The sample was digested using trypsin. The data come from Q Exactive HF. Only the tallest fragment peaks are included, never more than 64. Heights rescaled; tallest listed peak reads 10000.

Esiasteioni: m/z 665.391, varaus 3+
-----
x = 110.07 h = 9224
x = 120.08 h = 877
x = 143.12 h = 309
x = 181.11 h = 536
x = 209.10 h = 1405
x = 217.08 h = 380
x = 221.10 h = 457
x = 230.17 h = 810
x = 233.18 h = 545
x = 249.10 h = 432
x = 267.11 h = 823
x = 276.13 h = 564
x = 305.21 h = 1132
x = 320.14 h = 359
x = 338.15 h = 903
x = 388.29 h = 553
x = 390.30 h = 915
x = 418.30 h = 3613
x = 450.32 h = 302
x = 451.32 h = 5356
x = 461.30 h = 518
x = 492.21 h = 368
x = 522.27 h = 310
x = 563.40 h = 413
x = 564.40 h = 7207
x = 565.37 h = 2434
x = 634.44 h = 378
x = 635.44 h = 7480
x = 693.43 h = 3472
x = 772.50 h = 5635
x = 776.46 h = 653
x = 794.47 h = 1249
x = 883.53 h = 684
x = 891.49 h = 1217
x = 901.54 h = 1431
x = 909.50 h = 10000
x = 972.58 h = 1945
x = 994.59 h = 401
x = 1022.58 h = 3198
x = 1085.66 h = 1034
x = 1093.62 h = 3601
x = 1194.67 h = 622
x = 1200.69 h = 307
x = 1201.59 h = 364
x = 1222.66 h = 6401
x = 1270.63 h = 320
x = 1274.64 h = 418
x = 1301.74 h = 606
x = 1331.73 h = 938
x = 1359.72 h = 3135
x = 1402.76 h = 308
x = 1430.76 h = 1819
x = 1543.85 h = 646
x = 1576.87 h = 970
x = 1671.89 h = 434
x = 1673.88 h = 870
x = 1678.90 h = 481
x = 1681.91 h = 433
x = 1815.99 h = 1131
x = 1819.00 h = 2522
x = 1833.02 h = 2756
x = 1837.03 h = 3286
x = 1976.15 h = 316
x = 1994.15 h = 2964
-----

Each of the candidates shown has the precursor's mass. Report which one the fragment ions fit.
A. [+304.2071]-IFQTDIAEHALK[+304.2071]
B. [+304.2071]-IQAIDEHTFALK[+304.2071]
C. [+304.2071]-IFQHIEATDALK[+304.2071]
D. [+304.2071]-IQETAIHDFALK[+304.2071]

A.

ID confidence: 99%
Annotated peaks: 110.07 (imm. H), 120.08 (imm. F), 181.11 (internal-HA-CO), 209.10 (internal-HA), 217.08 (internal-TD), 249.10 (internal-EH-H2O), 267.11 (internal-EH), 276.13 (internal-FQ), 305.21 (tag ion), 320.14 (internal-AEH-H2O), 338.15 (internal-AEH), 390.30 (a1), 418.30 (b1), 451.32 (y1), 492.21 (internal-FQTD), 564.40 (y2), 565.37 (b2), 635.44 (y3), 693.43 (b3), 772.50 (y4), 776.46 (b4-H2O), 794.47 (b4), 883.53 (y5-H2O), 891.49 (b5-H2O), 901.54 (y5), 909.50 (b5), 972.58 (y6), 994.59 (a6), 1022.58 (b6), 1085.66 (y7), 1093.62 (b7), 1194.67 (a8), 1200.69 (y8), 1222.66 (b8), 1301.74 (y9), 1331.73 (a9), 1359.72 (b9), 1402.76 (a10), 1430.76 (b10), 1543.85 (b11), 1576.87 (y11), 1994.15 (prec)